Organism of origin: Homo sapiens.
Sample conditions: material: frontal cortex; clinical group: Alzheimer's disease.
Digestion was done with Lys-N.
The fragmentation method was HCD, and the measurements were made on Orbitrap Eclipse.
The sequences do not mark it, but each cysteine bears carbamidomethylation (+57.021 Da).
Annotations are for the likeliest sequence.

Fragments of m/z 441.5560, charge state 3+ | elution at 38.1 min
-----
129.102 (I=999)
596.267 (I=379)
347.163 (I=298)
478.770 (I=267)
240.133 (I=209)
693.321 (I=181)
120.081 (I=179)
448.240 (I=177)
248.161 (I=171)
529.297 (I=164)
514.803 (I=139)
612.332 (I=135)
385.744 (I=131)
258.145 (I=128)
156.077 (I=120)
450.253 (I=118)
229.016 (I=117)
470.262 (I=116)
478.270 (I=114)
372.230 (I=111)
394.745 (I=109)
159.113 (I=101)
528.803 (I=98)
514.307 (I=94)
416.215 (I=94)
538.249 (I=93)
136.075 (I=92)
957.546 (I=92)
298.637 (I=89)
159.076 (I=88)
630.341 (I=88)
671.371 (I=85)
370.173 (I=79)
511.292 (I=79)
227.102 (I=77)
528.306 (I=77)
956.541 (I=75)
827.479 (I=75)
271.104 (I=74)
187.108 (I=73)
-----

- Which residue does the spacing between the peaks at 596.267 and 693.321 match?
  The gap comes to 97.054. The residue that fits is proline (P), residue mass 97.053.

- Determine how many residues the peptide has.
  12 residues long.

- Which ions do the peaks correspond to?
  156.08 (y1), 271.10 (y2), 370.17 (y3), 596.27 (y5), 298.64 (y5++), 693.32 (y6), 347.16 (y6++), 416.22 (b4), 529.30 (b5), 630.34 (b6), 511.29 (b5-H2O), 612.33 (b6-H2O), 538.25 (internal PPEVD)

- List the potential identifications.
  KADTLTPPEVDH
P(correct): 99%

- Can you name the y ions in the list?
  y1, y2, y3, y5 and y6.

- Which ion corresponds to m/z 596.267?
  The ion y5 gives the peak at m/z 596.267; it corresponds to the last 5 residues (PEVDH), charge 1+.